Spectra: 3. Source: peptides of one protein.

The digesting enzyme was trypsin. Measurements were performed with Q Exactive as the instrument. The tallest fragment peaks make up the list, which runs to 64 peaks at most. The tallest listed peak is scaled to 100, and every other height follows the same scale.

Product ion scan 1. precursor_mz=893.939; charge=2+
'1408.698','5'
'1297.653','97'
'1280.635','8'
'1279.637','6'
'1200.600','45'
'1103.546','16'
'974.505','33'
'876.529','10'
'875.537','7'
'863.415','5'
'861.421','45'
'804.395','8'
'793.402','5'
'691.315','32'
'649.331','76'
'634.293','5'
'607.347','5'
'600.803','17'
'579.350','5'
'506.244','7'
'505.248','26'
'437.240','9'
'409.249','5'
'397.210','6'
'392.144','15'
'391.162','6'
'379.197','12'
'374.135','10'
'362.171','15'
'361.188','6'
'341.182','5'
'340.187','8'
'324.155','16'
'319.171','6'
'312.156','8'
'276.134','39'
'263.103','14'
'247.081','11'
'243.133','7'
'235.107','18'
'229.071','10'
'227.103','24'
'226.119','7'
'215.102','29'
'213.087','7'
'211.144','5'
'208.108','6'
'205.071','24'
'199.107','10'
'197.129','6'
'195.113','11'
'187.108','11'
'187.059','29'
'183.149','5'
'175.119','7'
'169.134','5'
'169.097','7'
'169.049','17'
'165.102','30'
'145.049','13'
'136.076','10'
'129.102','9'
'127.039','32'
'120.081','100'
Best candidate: VDFQPPELGIGEWSGR (0.99)
Fragment annotation:
mz,ion
175.119,y1+
319.171,y3+
505.248,y4+
634.293,y5+
691.315,y6+
804.395,y7+
861.421,y8+
974.505,y9+
1103.546,y10+
1200.600,y11+
600.803,y11++
1297.653,y12+
649.331,y12++
215.102,b2+
362.171,b3+
1279.637,y12-H2O+
1280.635,y12-NH3+
187.108,a2+
195.113,PP internal
199.107,PE-CO internal
226.119,QP internal
227.103,PE internal
235.107,DF-CO internal
243.133,EL internal
263.103,DF internal
276.134,FQ internal
324.155,PPE internal
340.187,PEL internal
391.162,DFQ internal
397.210,PELG internal
437.240,PPEL internal
607.347,PPELGI internal
120.081,imm F

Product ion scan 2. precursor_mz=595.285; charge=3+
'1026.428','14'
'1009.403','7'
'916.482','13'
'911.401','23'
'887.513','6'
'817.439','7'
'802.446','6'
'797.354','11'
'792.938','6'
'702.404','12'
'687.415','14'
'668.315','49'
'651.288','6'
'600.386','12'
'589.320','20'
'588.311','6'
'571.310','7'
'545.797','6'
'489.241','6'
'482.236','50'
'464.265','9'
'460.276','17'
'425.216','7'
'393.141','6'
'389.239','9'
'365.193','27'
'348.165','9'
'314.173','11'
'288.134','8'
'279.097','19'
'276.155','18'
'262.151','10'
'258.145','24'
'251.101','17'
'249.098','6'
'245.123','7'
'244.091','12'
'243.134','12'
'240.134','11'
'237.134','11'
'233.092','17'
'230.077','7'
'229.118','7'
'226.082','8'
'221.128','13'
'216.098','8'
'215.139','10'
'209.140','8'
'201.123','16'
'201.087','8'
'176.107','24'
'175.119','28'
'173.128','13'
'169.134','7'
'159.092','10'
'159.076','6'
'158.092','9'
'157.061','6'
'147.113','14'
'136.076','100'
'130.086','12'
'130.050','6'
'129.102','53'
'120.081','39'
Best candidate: VQHVEDGDSDLEAIEK (0.99)
Fragment annotation:
mz,ion
147.113,y1+
276.155,y2+
389.239,y3+
460.276,y4+
589.320,y5+
702.404,y6+
365.193,b3+
464.265,b4+
129.102,y1-H2O+
130.086,y1-NH3+
258.145,y2-H2O+
571.310,y5-H2O+
348.165,b3-NH3+

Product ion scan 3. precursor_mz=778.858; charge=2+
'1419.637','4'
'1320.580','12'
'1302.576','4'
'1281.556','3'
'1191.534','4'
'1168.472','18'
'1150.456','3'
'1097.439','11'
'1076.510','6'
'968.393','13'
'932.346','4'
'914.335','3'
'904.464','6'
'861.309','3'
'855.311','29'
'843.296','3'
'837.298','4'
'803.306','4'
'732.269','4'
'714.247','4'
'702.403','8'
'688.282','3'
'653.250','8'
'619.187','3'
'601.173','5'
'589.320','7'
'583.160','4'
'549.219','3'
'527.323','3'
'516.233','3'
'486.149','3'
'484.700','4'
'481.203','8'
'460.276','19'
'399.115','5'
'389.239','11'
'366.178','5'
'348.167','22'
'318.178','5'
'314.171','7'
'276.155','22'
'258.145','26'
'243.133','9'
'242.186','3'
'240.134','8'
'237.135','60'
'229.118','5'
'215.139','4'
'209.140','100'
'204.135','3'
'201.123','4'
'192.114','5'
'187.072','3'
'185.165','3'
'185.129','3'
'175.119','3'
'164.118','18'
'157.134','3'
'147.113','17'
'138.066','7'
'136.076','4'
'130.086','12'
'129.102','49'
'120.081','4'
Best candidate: HVEDGDSDLEAIEK (0.99)
Fragment annotation:
mz,ion
147.113,y1+
276.155,y2+
389.239,y3+
460.276,y4+
589.320,y5+
702.403,y6+
904.464,y8+
1076.510,y10+
1191.534,y11+
1320.580,y12+
1419.637,y13+
237.135,b2+
366.178,b3+
481.203,b4+
653.250,b6+
855.311,b8+
968.393,b9+
484.700,b9++
1097.439,b10+
549.219,b10++
1168.472,b11+
1281.556,b12+
129.102,y1-H2O+
130.086,y1-NH3+
258.145,y2-H2O+
1302.576,y12-H2O+
348.167,b3-H2O+
837.298,b8-H2O+
1150.456,b11-H2O+
209.140,a2+
157.134,AI-CO internal
185.129,AI internal
201.123,VE-CO internal
215.139,LE-CO internal
229.118,VE internal
243.133,LE internal
314.171,LEA internal

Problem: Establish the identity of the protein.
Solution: Transketolase (AA0117_g10741, A0A177DW17, Alternaria alternata).

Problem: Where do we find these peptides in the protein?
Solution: VQHVEDGDSDLEAIEK (215-230), HVEDGDSDLEAIEK (217-230), VDFQPPELGIGEWSGR (395-410).

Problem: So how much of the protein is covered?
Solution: That is 32 of 684 residues, so 5%.